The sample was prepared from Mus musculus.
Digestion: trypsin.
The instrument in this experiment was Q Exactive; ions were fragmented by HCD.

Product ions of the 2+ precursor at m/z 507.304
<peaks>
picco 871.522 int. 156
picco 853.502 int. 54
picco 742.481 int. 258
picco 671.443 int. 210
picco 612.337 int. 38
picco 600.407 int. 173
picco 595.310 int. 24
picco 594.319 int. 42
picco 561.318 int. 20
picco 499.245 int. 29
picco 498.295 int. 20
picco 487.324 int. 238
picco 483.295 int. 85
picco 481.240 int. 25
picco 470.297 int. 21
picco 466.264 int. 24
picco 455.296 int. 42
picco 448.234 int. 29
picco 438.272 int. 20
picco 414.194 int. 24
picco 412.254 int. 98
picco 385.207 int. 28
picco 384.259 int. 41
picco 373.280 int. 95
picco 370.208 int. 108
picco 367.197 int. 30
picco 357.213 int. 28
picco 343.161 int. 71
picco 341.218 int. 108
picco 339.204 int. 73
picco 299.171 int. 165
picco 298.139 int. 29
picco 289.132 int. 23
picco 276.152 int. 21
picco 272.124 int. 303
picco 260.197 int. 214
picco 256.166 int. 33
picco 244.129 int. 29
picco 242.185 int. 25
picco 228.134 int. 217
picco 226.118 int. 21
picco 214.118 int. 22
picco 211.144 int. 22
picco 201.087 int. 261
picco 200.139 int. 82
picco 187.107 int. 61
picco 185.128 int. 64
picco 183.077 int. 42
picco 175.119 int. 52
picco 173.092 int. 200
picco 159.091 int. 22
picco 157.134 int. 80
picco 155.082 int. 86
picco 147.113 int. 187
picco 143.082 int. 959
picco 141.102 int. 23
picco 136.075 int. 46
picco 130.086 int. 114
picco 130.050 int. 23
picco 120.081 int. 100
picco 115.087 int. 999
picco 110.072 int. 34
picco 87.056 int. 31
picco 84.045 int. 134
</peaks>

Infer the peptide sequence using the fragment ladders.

Given a precursor m/z of 507.304 and a charge of 2+, the neutral mass equals 1012.593 Da.

y series read C-terminus first; origin at water plus a proton (19.018):
y1 147.113: +128.095 = K
y2 260.197: +113.084 = L/I
y3 373.280: +113.083 = L/I
y4 487.324: +114.044 = N
y5 600.407: +113.083 = L/I
y6 671.443: +71.036 = A
y7 742.481: +71.038 = A
y8 871.522: +129.041 = E
Delta (MH+ - last y): 142.08 = tentatively A + A

The b series goes from the N-terminus, and its starting value is a proton (1.007):
b2 143.082: +142.075 = tentatively A + A
b3 272.124: +129.042 = E
b4 343.161: +71.037 = A
b5 414.194: +71.033 = A

That gives (142.075 Da)EAALNLLK; these steps do not settle the rest. Any L could be I.

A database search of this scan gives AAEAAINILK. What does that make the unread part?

AA accounts for the 142.075 gap (calc. 142.074).
The peptide's calculated mass is 1012.592 Da.

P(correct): 0.99
Labelled peaks: 84.045 = immonium E-H2O; 87.056 = immonium N; 115.087 = a2+; 130.086 = y1-NH3+; 143.082 = b2+; 147.113 = y1+; 157.134 = AI-CO internal; 173.092 = AE-CO internal; 183.077 = AE-H2O internal; 185.128 = AI internal; 200.139 = IN-CO internal; 201.087 = AE internal; 228.134 = IN internal; 242.185 = y2-H2O+; 244.129 = a3+; 256.166 = AAI internal; 260.197 = y2+; 272.124 = b3+; 299.171 = AIN internal; 341.218 = INI internal; 343.161 = b4+; 370.208 = AAIN internal; 373.280 = y3+; 385.207 = EAAI internal; 412.254 = AINI internal; 414.194 = b5+; 470.297 = y4-NH3+; 487.324 = y4+; 498.295 = p-H2O++; 600.407 = y5+; 671.443 = y6+; 742.481 = y7+; 871.522 = y8+